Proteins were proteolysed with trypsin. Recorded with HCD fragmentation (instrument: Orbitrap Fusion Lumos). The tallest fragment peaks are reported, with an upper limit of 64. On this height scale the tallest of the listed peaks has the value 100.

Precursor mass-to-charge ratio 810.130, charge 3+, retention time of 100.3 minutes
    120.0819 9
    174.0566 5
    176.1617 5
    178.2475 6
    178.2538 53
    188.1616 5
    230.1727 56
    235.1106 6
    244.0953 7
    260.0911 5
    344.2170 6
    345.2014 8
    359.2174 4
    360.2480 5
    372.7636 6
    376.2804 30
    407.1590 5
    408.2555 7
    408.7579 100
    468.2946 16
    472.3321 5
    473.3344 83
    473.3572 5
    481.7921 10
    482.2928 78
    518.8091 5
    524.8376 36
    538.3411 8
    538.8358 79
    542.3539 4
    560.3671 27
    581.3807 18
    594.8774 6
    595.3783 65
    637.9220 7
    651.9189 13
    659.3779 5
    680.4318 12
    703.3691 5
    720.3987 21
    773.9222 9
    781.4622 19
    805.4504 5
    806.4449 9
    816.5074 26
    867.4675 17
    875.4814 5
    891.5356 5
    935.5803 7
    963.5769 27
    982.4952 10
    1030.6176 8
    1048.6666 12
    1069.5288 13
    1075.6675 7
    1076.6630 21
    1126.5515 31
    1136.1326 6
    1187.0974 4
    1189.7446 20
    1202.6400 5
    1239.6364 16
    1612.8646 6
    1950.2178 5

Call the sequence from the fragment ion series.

A precursor at m/z 810.130 with charge 3+ means a neutral mass of 2427.368 Da.

We read the y series from the C-terminus, starting from water plus a proton (19.018):
y1 376.2804: +357.2626 = K(+229.16)
y2 473.3344: +97.0540 = P
y3 560.3671: +87.0327 = S
y4 720.3987: +160.0316 = C(+57.02)
y5 867.4675: +147.0688 = F
y6 982.4952: +115.0277 = D
y7 1069.5288: +87.0336 = S
y8 1126.5515: +57.0227 = G
y9 1239.6364: +113.0849 = L/I
y? 1612.8646: +373.2282 = unidentified residues
Delta (MH+ - last y): 815.51 = unidentified residues

Take a proton (1.007) as the start and read the b series from the N-terminus:
b1 344.2170: +343.2097 = N with the terminal +229.16
b3 816.5074: +472.2904 = tentatively D + K(+229.16), order unknown
b4 963.5769: +147.0695 = F
b5 1076.6630: +113.0861 = L/I
b6 1189.7446: +113.0816 = L/I

These steps get as far as [TMT6plex]-N{472.2904}FLLLGSDFC[Carbamidomethyl]SPK[TMT6plex], leaving the gaps open. L stands for leucine or isoleucine, which have the same mass.

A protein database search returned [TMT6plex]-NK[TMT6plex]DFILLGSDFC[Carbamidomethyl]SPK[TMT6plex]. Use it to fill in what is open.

472.2904 Da is K[TMT6plex]D, whose residues add up to 472.285.
The whole peptide comes to 2427.344 Da, against 2427.368 measured.

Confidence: 99%
Peaks accounted for: 120.0819 [F immonium], 230.1727 [cleaved tag], 260.0911 [GSD internal], 344.2170 [b1], 376.2804 [y1], 407.1590 [GSDF internal], 408.7579 [b3++], 473.3344 [y2], 482.2928 [b4++], 538.8358 [b5++], 542.3539 [y3-H2O], 560.3671 [y3], 595.3783 [b6++], 651.9189 [b7++], 680.4318 [b8++], 703.3691 [y4-NH3], 720.3987 [y4], 781.4622 [b10++], 816.5074 [b3], 867.4675 [y5], 935.5803 [a4], 963.5769 [b4], 982.4952 [y6], 1048.6666 [a5], 1069.5288 [y7], 1076.6630 [b5], 1126.5515 [y8], 1189.7446 [b6], 1239.6364 [y9], 1612.8646 [y12]